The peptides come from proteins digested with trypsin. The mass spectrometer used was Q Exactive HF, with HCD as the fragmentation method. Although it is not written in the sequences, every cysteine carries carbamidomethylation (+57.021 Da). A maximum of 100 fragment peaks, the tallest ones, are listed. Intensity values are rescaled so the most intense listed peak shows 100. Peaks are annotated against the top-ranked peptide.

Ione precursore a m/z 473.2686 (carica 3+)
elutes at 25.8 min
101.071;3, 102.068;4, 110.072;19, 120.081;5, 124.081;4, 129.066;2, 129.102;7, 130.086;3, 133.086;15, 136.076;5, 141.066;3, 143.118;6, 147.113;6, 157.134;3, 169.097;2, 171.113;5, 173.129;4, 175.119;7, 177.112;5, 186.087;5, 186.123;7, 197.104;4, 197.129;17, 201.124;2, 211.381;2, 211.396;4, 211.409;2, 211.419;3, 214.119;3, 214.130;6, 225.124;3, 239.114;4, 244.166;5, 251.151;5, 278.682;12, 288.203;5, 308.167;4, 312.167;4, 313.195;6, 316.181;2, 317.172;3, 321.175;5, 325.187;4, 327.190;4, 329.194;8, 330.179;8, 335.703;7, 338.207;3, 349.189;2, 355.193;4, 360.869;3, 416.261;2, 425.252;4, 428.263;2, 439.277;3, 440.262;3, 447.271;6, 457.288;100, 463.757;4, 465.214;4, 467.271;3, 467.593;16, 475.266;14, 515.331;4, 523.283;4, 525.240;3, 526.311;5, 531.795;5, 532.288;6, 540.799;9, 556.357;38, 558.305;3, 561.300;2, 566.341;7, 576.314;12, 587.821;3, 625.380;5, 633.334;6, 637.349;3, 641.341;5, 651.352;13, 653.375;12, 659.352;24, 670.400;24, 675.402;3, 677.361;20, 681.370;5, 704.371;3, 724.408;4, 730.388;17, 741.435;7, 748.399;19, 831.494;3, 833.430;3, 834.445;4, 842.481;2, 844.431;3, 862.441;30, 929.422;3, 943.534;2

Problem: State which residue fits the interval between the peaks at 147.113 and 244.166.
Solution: A residue mass of 97.053, that of proline (P), matches the observed gap of 97.053.

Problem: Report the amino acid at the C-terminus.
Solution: Lysine (K)

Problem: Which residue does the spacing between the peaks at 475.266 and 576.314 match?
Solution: Between the peaks lies a gap of 101.048, matching threonine (T), for which the residue mass is 101.048.

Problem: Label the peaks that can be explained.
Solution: 147.113 (y1 +K), 244.166 (y2 +P), 457.288 (y4 +GR), 556.357 (y5 +V), 278.682 (y5++), 670.400 (y6 +N), 335.703 (y6++), 741.435 (y7 +A), 842.481 (y8 +T), 943.534 (y9 +T), 540.799 (y10++ +H), 360.869 (y10+++), 225.124 (b2 +[-17.0265]-QI), 338.207 (b3 +I), 475.266 (b4 +H), 576.314 (b5 +T), 677.361 (b6 +T), 748.399 (b7 +A), 862.441 (b8 +N), 587.821 (b11++ +VGR), 129.102 (y1-H2O), 130.086 (y1-NH3), 439.277 (y4-H2O), 440.262 (y4-NH3), 653.375 (y6-NH3), 327.190 (y6-NH3++), 724.408 (y7-NH3), 463.757 (y9-NH3++), 531.795 (y10-H2O++), 532.288 (y10-NH3++), 558.305 (b5-H2O), 659.352 (b6-H2O), 330.179 (b6-H2O++), 730.388 (b7-H2O), 844.431 (b8-H2O), 197.129 (a2), 447.271 (a4), 834.445 (a8), 467.593 (prec-NH3+++), 186.087 (int. AN), 186.123 (int. NV-CO), 214.119 (int. NV), 214.130 (int. GR), 239.114 (int. HT), 251.151 (int. IH), 101.071 (imm Q), 110.072 (imm H)

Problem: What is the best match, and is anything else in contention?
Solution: [-17.0265]-QIIHTTANVGRPK (0.99)